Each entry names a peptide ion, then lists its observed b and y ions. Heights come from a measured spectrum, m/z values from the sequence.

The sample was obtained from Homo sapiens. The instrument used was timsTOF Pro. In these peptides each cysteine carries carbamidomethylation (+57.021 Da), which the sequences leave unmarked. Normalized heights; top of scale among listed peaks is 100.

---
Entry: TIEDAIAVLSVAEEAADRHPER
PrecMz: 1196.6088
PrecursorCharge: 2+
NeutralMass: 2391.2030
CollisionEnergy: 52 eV
mz: [401.2143, 530.2457, 538.2732, 694.3743, 813.4352, 1013.5513, 1080.5181]
I: [90, 46, 100, 34, 45, 49, 15]
ion: ["y3+", "b5+", "y4+", "y5+", "b8+", "b10+", "y9+"]

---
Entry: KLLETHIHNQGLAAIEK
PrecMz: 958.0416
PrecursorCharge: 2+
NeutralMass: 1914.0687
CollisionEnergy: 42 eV
mz: [389.2395, 460.2766, 484.3130, 531.3137, 585.3607, 701.4192, 722.4196, 829.4778, 835.5036, 943.5208, 972.5625, 1193.6637, 1384.7695, 1431.7703]
I: [60, 89, 97, 68, 100, 79, 72, 82, 86, 17, 17, 33, 39, 21]
ion: ["y3+", "y4+", "b4+", "y5+", "b5+", "y7+", "b6+", "y8+", "b7+", "y9+", "b8+", "y11+", "b12+", "y13+"]

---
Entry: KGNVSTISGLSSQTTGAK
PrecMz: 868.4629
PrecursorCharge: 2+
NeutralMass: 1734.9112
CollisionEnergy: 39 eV
mz: [486.2671, 587.3148, 700.3988, 779.3894, 844.4523, 1036.5270, 1149.6110, 1337.6907]
I: [100, 78, 35, 71, 68, 43, 51, 78]
ion: ["b5+", "b6+", "b7+", "y8+", "b9+", "y11+", "y12+", "y14+"]

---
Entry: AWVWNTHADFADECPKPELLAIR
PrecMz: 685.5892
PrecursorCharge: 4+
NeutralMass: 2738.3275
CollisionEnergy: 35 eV
mz: [258.1237, 357.1921, 359.2401, 406.2554, 470.3029, 472.3242, 518.8293, 541.2462, 543.2714, 585.4083, 598.8446, 663.3659, 714.4509, 720.8794, 756.3979, 811.5036, 829.9322, 887.4456, 922.9642, 939.5986, 991.4937, 1013.4492, 1036.6514, 1042.0175, 1099.0389, 1196.6820, 1325.7246, 1511.7887]
I: [51, 15, 5, 15, 21, 13, 19, 16, 6, 9, 26, 21, 10, 10, 29, 100, 32, 18, 47, 14, 2, 3, 9, 12, 12, 11, 7, 3]
ion: ["b2+", "b3+", "y3+", "y7++", "y8++", "y4+", "y9++", "b9++", "b4+", "y5+", "y10++", "y11++", "y6+", "y12++", "y13++", "y7+", "y14++", "y15++", "y16++", "y8+", "y17++", "b17++", "y9+", "y18++", "y19++", "y10+", "y11+", "y13+"]

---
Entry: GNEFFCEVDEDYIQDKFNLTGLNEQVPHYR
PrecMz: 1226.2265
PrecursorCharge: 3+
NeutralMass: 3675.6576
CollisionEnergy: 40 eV
mz: [301.1143, 448.1827, 572.2939, 595.2511, 606.8096, 657.3335, 671.3624, 928.4636, 1030.0214, 1086.5635, 1098.4197, 1155.5906, 1182.5099, 1225.6086, 1233.0337, 1313.6597, 1347.6433, 1397.1776, 1426.7438, 1461.6989, 1503.6586, 1541.7142]
I: [82, 87, 99, 28, 14, 71, 97, 68, 56, 13, 54, 86, 99, 100, 29, 15, 67, 41, 29, 82, 95, 56]
ion: ["b3+", "b4+", "y4+", "b5+", "y10++", "y11++", "y5+", "y7+", "y17++", "y18++", "b9+", "y9+", "b19++", "y20++", "b20++", "y11+", "y22++", "y23++", "y12+", "y24++", "b25++", "y25++"]

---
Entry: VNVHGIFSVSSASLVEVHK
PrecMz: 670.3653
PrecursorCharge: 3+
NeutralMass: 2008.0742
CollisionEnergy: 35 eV
mz: [214.1186, 284.1717, 362.7213, 383.2401, 406.2372, 427.7296, 441.7558, 450.2459, 477.2638, 485.2718, 507.2674, 512.2827, 528.7878, 564.2958, 578.3220, 599.8144, 611.3511, 620.3515, 621.8381, 695.3723, 699.8724, 724.4352, 767.4199, 811.4672, 848.9545, 854.4519, 882.5043, 953.5203, 955.5101, 969.5364, 1040.5524, 1056.5684, 1127.5844, 1242.6688, 1285.6536, 1389.7373, 1559.8428]
I: [6, 52, 17, 48, 26, 31, 58, 19, 16, 17, 26, 90, 21, 15, 25, 7, 100, 47, 18, 10, 6, 27, 37, 85, 7, 52, 47, 11, 5, 25, 15, 16, 9, 6, 10, 6, 11]
ion: ["b2+", "y2+", "y6++", "y3+", "y7++", "b8++", "y8++", "b4+", "b9++", "y9++", "b5+", "y4+", "y10++", "b11++", "y11++", "b12++", "y5+", "b6+", "y12++", "y13++", "b14++", "y6+", "b7+", "y7+", "y16++", "b8+", "y8+", "b9+", "y18++", "y9+", "b10+", "y10+", "b11+", "y12+", "b13+", "y13+", "y15+"]

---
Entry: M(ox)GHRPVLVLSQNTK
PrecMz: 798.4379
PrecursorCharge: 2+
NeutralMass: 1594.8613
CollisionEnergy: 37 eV
mz: [248.1605, 342.1230, 362.2034, 490.2620, 498.2242, 577.2940, 690.3781, 789.4465, 807.4294, 906.4978, 1019.5819, 1098.6517, 1106.6139, 1254.7528]
I: [100, 38, 41, 59, 46, 22, 41, 39, 27, 71, 11, 62, 12, 21]
ion: ["y2+", "b3+", "y3+", "y4+", "b4+", "y5+", "y6+", "y7+", "b7+", "b8+", "b9+", "y10+", "b10+", "y11+"]